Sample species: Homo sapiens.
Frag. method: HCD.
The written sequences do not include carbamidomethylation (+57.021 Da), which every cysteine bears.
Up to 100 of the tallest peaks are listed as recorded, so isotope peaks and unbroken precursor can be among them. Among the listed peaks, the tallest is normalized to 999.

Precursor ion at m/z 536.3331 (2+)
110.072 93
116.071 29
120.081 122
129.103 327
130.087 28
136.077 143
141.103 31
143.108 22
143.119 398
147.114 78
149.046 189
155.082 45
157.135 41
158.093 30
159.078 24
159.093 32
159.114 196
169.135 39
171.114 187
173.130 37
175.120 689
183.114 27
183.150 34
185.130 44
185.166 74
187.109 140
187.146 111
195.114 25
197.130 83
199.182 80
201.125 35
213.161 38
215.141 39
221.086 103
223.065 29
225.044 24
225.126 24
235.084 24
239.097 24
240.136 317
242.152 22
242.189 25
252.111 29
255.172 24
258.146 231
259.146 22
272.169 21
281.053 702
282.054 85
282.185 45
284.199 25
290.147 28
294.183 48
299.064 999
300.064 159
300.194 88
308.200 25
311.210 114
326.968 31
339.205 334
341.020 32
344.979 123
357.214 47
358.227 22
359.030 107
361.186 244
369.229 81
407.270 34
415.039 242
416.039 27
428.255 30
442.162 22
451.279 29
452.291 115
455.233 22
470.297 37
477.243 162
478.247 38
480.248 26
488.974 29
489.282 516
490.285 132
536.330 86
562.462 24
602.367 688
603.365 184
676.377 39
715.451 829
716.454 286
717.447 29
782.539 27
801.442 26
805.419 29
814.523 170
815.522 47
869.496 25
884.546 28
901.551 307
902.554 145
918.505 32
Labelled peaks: 143.119 a2+, 158.093 y1-NH3+, 159.114 internal-SV-CO, 171.114 b2+, 173.130 internal-LS-CO, 175.120 y1+, 183.114 internal-LS-H2O, 185.166 internal-VL-CO, 187.109 internal-SV, 201.125 internal-LS, 213.161 internal-VL, 240.136 b3-H2O+, 242.189 internal-LK, 258.146 b3+, 282.185 internal-LSV-H2O, 290.147 y2+, 300.194 internal-LSV, 339.205 b4-H2O+, 357.214 b4+, 358.227 y6++, 361.186 y3+, 428.255 internal-LKAD, 451.279 y8++, 452.291 b5-H2O+, 470.297 b5+, 489.282 y4+, 490.285 y4+ iso1, 536.330 precursor++, 602.367 y5+, 603.365 y5+ iso1, 715.451 y6+, 716.454 y6+ iso1, 814.523 y7+, 815.522 y7+ iso1, 901.551 y8+, 902.554 y8+ iso1
Best match: GLSVLLKADR 0.99
Elemental formula: C47H86N14O14; Precursor error: +6.4 ppm; Intensity explained: 56%; Protein's organism: Homo sapiens; Residues the ladder does not order: G1-L2